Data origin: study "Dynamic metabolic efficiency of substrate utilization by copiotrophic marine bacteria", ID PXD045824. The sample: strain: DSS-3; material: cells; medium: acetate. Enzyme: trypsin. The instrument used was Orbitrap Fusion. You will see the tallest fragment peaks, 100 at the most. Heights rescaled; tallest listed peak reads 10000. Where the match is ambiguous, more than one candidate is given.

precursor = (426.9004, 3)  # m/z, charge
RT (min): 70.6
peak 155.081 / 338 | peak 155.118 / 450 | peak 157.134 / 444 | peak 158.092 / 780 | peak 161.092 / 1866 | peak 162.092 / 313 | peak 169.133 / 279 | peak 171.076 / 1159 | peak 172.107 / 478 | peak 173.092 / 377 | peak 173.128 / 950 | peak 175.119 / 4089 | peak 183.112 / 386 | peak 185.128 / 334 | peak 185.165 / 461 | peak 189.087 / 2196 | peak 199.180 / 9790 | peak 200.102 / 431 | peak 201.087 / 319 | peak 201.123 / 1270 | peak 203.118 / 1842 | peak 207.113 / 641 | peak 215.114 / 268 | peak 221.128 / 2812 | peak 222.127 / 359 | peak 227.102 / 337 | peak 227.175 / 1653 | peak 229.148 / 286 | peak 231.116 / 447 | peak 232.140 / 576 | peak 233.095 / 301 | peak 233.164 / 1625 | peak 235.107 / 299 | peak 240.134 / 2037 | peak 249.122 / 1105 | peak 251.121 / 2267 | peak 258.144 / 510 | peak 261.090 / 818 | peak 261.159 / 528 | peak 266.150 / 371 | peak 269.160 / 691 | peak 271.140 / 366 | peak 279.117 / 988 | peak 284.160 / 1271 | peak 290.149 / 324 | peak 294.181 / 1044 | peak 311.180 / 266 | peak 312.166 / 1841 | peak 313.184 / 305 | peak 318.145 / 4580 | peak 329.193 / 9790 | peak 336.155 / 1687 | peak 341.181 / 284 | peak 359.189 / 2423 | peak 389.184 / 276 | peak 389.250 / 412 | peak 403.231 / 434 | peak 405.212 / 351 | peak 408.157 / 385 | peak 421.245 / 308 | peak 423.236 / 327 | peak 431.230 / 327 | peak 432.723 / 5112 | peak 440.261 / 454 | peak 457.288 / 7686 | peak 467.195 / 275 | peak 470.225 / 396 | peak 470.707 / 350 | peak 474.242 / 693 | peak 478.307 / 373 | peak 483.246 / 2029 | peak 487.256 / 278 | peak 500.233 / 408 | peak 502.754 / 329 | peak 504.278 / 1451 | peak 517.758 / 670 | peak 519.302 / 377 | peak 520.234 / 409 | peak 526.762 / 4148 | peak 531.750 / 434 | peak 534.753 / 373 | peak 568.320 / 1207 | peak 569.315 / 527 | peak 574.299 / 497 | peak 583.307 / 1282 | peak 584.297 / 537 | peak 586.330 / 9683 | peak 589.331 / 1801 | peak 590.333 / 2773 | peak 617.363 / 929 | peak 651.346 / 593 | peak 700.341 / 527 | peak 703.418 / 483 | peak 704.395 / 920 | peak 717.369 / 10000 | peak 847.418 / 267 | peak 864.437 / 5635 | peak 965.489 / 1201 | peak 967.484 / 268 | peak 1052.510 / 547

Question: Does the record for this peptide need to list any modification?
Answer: No modification to report.

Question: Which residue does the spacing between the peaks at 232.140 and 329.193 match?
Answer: The gap amounts to 97.053; the matching residue is proline (P) at residue mass 97.053.

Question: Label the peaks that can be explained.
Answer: 717.369: y6, 199.180: a2, 329.193: y3, 586.330: y5, 457.288: y4, 864.437: y7, 432.723: y7++, 318.145: internal STF-H2O, 526.762: y9++, 175.119: y1, 221.128: internal TF-CO, 359.189: y6++, 251.121: internal FM-CO, 189.087: internal ST, 240.134: internal EK-H2O, 483.246: y8++, 161.092: internal ST-CO, 312.166: y3-NH3, 336.155: internal STF, 227.175: b2, 583.307: y10++, 201.123: internal LS, 568.320: y5-H2O, 965.489: y8, 171.076: internal ST-H2O, 249.122: internal TF, 279.117: internal FM, 173.128: internal LS-CO, 261.090: internal ME, 158.092: y1-NH3, 474.242: y8-H2O++, 517.758: y9-H2O++, 232.140: y2, 1052.510: y9, 700.341: y6-NH3, 258.144: internal EK, 574.299: y10-H2O++, 440.261: y4-NH3, 183.112: internal LS-H2O, 408.157: internal FME, 155.081: internal PG, 233.095: internal ME-CO, 229.148: y4++, 389.184: internal MEK, 467.195: internal STFM, 215.114: y2-NH3, 847.418: y7-NH3, 311.180: y3-H2O

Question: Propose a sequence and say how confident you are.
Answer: LLSTFMEKPGR
Estimated confidence: firm, 99%

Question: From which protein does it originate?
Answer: Phosphate regulon transcriptional regulatory protein PhoB (phoB, Q5LS17, Ruegeria pomeroyi), residues 165 to 175.

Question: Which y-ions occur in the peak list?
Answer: y1, y2, y3, y4, y5, y6, y7, y8, y9 and y10.